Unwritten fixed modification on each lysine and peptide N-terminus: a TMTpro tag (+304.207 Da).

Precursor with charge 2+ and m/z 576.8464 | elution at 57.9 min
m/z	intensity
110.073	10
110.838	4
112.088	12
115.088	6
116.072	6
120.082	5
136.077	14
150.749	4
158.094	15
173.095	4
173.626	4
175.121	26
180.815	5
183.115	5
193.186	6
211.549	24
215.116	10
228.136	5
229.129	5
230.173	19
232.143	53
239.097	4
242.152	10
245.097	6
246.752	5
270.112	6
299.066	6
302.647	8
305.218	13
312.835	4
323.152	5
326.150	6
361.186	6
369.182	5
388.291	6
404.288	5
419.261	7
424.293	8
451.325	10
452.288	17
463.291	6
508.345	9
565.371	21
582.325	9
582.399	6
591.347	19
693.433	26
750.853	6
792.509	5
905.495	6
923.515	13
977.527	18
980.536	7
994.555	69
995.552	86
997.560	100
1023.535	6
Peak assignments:
y1	175.121
y2	232.143
y3	361.186
b1	452.288
b2	565.371
b3	693.433
b4	792.509
y1-NH3	158.094
y2-NH3	215.116
a1	424.293
immonium R-NH3	112.088
immonium F	120.082
intact tag	305.218
Call: FLQVEGR (secure)
Monoisotopic mass: 1151.6623 Da
Error: +13.8 ppm
Intensity explained: 28%
Bonds covered: 6 of 6
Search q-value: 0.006
Measured neutral mass: 1151.678 Da
Stretches of unproven order: none

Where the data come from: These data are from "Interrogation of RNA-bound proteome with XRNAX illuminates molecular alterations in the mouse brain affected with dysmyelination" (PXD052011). Sample species: Mus musculus. Digest: trypsin. For these measurements the instrument was Q Exactive HF-X and fragmentation was done by HCD.